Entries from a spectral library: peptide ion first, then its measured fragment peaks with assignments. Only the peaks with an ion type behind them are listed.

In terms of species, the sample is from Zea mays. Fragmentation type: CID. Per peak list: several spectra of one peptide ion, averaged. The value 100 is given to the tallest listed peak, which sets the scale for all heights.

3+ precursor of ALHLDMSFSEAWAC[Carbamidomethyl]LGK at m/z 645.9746
[403.200, 23] = y7^2;
[477.243, 49] = y4;
[492.729, 27] = b9-H2O^2;
[548.276, 71] = y5;
[681.331, 27] = b6;
[734.360, 100] = y6;
[750.348, 37] = b7-H2O;
[768.359, 70] = b7;
[805.393, 79] = y7;
[897.420, 25] = b8-H2O;
[934.435, 20] = y8;
[1021.461, 47] = y9;
[1202.534, 34] = b11
Match probability: 99%

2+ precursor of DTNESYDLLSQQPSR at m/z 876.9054
[359.197, 56] = y3;
[460.161, 28] = b4;
[487.252, 33] = y4;
[488.249, 12] = y4 13C;
[547.188, 30] = b5;
[615.315, 41] = y5;
[685.334, 10] = y6-NH3;
[692.246, 16] = b6-H2O;
[702.342, 100] = y6;
[710.249, 14] = b6;
[815.425, 65] = y7;
[825.282, 27] = b7;
[867.888, 14] = parent-H2O^2;
[868.383, 37] = parent-NH3^2;
[920.344, 11] = b8-H2O;
[928.511, 23] = y8;
[938.360, 45] = b8;
[1033.413, 32] = b9-H2O;
[1051.441, 24] = b9;
[1293.628, 34] = y11
Match probability: 99%

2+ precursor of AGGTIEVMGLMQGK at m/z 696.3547
[269.120, 16] = b4-H2O;
[287.130, 25] = b4;
[332.188, 12] = y3;
[372.220, 19] = a5;
[382.202, 16] = b5-H2O;
[400.212, 10] = b5;
[463.227, 25] = y4;
[511.245, 22] = b6-H2O;
[529.253, 22] = b6;
[600.330, 10] = a7;
[610.315, 15] = b7-H2O;
[611.309, 8] = b7-H2O 13C;
[628.317, 21] = b7;
[633.333, 61] = y6;
[687.344, 23] = parent-H2O^2;
[764.370, 94] = y7;
[863.437, 66] = y8;
[911.454, 8] = b10-H2O;
[929.465, 7] = b10;
[974.463, 14] = y9-H2O;
[992.477, 100] = y9;
[1105.562, 28] = y10
Match probability: 99%